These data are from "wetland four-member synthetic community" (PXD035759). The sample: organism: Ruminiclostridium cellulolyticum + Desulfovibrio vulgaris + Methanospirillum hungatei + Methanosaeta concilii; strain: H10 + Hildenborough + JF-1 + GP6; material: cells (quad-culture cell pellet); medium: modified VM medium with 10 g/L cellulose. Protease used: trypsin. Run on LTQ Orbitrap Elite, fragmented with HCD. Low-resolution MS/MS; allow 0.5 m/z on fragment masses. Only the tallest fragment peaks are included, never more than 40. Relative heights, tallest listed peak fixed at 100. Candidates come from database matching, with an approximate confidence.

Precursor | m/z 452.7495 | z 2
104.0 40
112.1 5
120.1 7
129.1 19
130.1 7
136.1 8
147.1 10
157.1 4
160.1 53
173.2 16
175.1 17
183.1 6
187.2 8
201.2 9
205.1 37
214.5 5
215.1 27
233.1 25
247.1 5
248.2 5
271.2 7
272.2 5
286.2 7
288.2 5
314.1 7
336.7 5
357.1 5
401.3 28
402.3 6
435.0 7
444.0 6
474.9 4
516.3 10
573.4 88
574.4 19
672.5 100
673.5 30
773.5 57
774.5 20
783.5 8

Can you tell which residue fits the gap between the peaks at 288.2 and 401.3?
Peak-to-peak difference 113.1; matches leucine or isoleucine (L/I), residue mass 113.1.

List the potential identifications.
{"MTVGDILR": "99%"}

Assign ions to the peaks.
y1 175.1; y2 288.2; y3 401.3; y4 516.3; y5 573.4; y6 672.5; y6^2 336.7; y7 773.5; b2 233.1; y1-H2O 157.1; y2-NH3 271.2; b2-H2O 215.1; b3-H2O 314.1; a2 205.1; y3+i 402.3; y5+i 574.4; y6+i 673.5; y7+i 774.5